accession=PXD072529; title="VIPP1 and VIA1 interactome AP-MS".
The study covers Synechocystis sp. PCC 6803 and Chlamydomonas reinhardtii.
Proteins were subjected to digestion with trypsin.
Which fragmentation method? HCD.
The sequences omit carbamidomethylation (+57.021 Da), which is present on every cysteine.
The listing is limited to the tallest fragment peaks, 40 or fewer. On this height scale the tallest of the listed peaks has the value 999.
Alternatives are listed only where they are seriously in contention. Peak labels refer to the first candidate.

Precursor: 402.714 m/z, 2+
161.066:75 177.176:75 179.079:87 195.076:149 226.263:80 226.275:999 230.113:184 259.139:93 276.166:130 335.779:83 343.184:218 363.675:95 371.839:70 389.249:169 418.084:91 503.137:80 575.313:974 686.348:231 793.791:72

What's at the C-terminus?
Arginine, R.

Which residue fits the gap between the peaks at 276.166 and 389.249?
Observed 113.083, residue mass 113.084, matched to leucine or isoleucine (L/I).

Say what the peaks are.
276.166 -> y2 +TR, 389.249 -> y3 +L, 575.313 -> y5 +GE, 230.113 -> b2 +TQ, 686.348 -> y6-NH3, 343.184 -> y6-H2O^2, 259.139 -> a3

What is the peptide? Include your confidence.
1) TQGELTR: high, 85%
2) anything else: very low, 15%

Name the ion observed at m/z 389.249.
m/z 389.249 is identified as y3, representing the last 3 residues (LTR), charge 1+.

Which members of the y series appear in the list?
y2, y3 and y5.

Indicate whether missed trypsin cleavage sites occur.
Count: 0.

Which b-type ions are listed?
b2.